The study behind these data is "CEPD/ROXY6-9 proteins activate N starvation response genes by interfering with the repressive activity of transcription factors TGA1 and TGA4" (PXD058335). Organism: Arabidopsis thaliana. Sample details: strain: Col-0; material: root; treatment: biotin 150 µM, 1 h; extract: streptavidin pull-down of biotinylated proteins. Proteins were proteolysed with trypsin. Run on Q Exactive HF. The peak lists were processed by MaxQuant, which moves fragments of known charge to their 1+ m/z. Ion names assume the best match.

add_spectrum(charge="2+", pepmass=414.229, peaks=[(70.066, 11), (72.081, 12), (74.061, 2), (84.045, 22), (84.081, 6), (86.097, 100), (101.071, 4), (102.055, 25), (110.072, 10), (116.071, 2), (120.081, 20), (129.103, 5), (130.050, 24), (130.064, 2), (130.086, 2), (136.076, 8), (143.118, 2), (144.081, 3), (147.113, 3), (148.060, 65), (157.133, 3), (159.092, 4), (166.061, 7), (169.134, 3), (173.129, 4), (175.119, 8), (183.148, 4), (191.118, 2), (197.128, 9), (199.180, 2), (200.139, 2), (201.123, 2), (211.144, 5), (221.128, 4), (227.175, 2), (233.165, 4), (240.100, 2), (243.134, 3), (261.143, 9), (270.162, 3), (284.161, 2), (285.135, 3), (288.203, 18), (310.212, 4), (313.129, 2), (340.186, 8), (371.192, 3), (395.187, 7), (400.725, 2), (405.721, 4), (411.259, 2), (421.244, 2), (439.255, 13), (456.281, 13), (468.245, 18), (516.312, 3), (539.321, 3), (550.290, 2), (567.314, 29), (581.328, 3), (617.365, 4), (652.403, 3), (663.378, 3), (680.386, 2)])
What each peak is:
148.060	y1 +E
261.143	y2 +L
197.128	b2 +VP
310.212	b3 +L
439.255	b4 +E
567.314	b5 +Q
130.050	y1-H2O
243.134	y2-H2O
371.192	y3-H2O
421.244	b4-H2O
550.290	b5-NH3
169.134	a2
411.259	a4
539.321	a5
183.148	internal PL-CO
211.144	internal PL
340.186	internal PLE
468.245	internal PLEQ
581.328	internal PLEQL
70.066	P immonium
72.081	V immonium
84.045	E-H2O immonium
86.097	L/I immonium
101.071	Q immonium
102.055	E immonium
Ranked matches:
1. VPLEQLE [confident]
Matched intensity: 68% | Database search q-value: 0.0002 | Neutral mass: 826.443 Da